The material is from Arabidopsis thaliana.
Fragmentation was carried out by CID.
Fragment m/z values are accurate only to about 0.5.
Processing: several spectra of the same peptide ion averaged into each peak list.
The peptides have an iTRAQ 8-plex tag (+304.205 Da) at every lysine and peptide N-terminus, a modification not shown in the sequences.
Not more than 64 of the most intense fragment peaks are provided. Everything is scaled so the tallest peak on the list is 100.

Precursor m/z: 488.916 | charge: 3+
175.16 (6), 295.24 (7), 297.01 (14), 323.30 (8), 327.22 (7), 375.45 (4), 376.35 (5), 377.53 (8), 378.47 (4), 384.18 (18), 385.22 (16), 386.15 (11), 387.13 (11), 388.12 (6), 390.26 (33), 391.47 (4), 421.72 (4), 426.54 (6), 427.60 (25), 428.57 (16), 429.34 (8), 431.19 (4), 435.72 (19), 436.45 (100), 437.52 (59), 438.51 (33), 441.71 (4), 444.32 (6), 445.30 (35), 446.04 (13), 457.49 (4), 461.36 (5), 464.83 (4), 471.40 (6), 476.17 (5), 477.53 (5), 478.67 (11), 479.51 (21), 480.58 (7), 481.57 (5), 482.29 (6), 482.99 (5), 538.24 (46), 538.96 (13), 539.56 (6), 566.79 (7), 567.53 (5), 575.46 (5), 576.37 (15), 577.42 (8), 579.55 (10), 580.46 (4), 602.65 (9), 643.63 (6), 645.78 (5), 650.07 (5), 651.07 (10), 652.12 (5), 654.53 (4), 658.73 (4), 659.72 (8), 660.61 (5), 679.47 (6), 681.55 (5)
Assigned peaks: 175.16 y1 +R, 390.26 y4 +GAS, 576.37 y6 +AD, 461.36 b1 +R, 445.30 b5++, 538.24 b7++ +AD, 602.65 b9++ +GA, 436.45 b5-H2O++
Top candidate: RPSEDADGASR
Chance of being right: 0.99
Mods: only the fixed ones | Molecular formula: C51[13C]7H97N20[15N]O23 | Monoisotopic mass: 1463.7271 Da | Bond coverage: 5 of 10